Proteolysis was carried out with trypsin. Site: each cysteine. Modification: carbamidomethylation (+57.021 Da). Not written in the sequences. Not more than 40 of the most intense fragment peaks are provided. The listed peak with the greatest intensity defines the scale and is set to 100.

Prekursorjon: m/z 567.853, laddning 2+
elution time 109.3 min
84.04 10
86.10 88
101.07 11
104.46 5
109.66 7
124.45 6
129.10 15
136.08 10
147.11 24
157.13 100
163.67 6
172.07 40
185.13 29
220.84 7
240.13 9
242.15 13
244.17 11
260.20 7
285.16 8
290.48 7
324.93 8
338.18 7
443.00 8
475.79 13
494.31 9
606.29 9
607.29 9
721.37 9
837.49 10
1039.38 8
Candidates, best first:
#1 ALLSQKPHLK, probability 70%
#2 AILSQKPHLK, probability 25%
Ion assignments (best match): immonium Q-NH3 (84.04) | immonium L/I (86.10) | immonium Q (101.07) | y1-H2O+ (129.10) | y1+ (147.11) | a2+ (157.13) | b2+ (185.13) | y2+ (260.20) | y8++ (475.79) | y4+ (494.31) | y7+ (837.49)